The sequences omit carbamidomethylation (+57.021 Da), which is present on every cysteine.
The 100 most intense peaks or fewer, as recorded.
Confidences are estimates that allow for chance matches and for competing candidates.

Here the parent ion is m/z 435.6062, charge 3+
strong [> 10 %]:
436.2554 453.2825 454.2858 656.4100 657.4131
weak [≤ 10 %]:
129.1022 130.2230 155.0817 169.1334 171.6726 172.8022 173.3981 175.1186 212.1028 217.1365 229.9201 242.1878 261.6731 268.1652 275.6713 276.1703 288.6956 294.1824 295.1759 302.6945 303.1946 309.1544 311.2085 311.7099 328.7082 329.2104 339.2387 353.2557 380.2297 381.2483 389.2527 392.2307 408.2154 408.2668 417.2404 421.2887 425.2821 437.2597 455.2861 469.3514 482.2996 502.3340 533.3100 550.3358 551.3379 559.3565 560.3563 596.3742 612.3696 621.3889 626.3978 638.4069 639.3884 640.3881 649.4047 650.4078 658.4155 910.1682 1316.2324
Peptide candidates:
1) KLPNPVPGLLTR 99%
Mods: none
Elemental formula: C60H105N17O15
Theoretical neutral mass: 1303.7976 Da
Precursor error: -0.6 ppm
Matched intensity: 79%
From protein: Hydroxymethylglutaryl-CoA lyase YngG (yngG2, A0A0D8FUS3)
Protein's organism: Ferrimicrobium acidiphilum
Residues the ladder does not order: K1-L2, L10-T11
Annotation: 656.4100 [y(6)]; 453.2825 [b(4)]; 657.4131 [y(6) iso1]; 454.2858 [b(4) iso1]; 328.7082 [y(6)^2]; 550.3358 [b(5)]; 559.3565 [y(5)]; 212.1028 [internal-PN]; 658.4155 [y(6) iso2]; 639.3884 [y(6)-NH3]; 551.3379 [b(5) iso1]; 275.6713 [b(5)^2]; 533.3100 [b(5)-NH3]; 268.1652 [internal-PGL]; 175.1186 [y(1)]; 649.4047 [b(6)]; 276.1703 [b(5)^2 iso1]; 560.3563 [y(5) iso1]; 502.3340 [y(4)]; 640.3881 [y(6)-NH3 iso1]; 155.0817 [internal-PG]; 329.2104 [y(6)^2 iso1]; 294.1824 [internal-PVP]; 381.2483 [internal-PGLL]; 309.1544 [internal-PNP]; 389.2527 [y(3)]; 242.1878 [b(2)]; 339.2387 [b(3)]; 650.4078 [b(6) iso1]; 455.2861 [b(4) iso2]; 482.2996 [internal-PGLLT]

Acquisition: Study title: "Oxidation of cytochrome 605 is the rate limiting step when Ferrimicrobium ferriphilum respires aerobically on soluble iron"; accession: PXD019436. Organism of origin: Ferrimicrobium acidiphilum DSM 19497. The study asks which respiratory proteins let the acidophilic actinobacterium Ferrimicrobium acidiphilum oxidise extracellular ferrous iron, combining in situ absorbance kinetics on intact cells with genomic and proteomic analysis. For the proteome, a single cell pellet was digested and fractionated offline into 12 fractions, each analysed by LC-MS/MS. Conditions of this sample: run type: fraction series; strain: DSM 19497; material: cells; fraction: basic reverse phase fraction 02. For digestion, trypsin was used. Mass spectrometer Orbitrap Fusion, fragmentation HCD.